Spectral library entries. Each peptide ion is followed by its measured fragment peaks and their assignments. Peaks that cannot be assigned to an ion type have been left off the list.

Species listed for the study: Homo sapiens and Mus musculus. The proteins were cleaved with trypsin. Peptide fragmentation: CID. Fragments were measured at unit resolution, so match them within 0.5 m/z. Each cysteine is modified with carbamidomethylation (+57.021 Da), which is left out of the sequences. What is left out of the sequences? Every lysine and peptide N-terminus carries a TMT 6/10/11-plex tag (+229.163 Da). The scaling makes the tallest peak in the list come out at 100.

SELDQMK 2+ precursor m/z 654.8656
317.15 5 b1
376.17 17 y1
377.18 3 y1+i
418.17 4 a2
428.14 1 b2-H2O
446.12 20 b2
447.18 3 b2+i
507.17 10 y2
559.30 12 b3
617.17 5 y3-H2O
635.25 75 y3
636.34 16 y3+i
646.02 30 p-H2O²⁺
674.24 100 b4
675.43 14 b4+i
732.34 1 y4-H2O
733.33 2 y4-NH3
750.40 13 y4
802.43 11 b5
803.43 2 b5+i
933.35 11 b6
934.44 2 b6+i
992.33 6 y6
993.18 2 y6+i
Match confidence: 99%

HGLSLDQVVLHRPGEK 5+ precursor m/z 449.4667
367.18 5 b1
376.26 3 y1
389.15 14 y8³⁺
424.19 6 b2
425.33 2 b2+i
426.89 26 b6²⁺
477.01 57 y6²⁺ or b11³⁺
490.94 73 b7²⁺
503.11 12 y11³⁺
533.57 100 y7²⁺
537.23 3 b3
540.67 63 b8²⁺ or y12³⁺
569.84 64 y13³⁺
583.02 64 y8²⁺
589.97 11 b9²⁺
Match confidence: 99%

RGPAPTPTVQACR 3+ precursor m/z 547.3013
175.10 2 y1
416.17 9 y7²⁺
504.35 3 b8²⁺
515.28 100 y9²⁺
541.44 25 p-H2O³⁺
617.96 10 b10²⁺
633.29 5 y5
653.37 4 b11²⁺
733.38 5 b12²⁺
831.41 11 y7
1029.41 2 y9
Match confidence: 99%

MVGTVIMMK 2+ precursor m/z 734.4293
361.05 80 b1
376.18 38 y1
432.18 15 a2
460.18 42 b2
461.21 7 b2+i
507.23 58 y2
508.22 11 y2+i
517.20 17 b3
590.23 6 a4
618.13 43 b4
638.30 75 y3
689.30 9 a5
699.31 24 b5-H2O
717.56 100 b5
725.70 48 p-H2O²⁺
751.43 75 y4
752.52 20 y4+i
830.35 58 b6
850.53 47 y5
951.33 32 y6
961.54 43 b7
962.62 10 b7+i
1008.43 79 y7
1009.45 22 y7+i
1092.43 25 b8
1093.50 14 b8+i
1107.42 51 y8
1108.51 32 y8+i
Match confidence: 99%

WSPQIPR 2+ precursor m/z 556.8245
175.05 11 y1
255.03 47 y2-NH3
272.15 20 y2
388.15 14 a1
416.08 48 b1
503.06 52 b2
504.12 11 b2+i
547.86 100 p-H2O²⁺
610.23 65 y5
611.22 13 y5+i
697.32 100 y6
698.40 23 y6+i
728.29 76 b4
729.33 11 b4+i
813.33 27 a5
841.36 89 b5
938.34 12 b6
Match confidence: 98%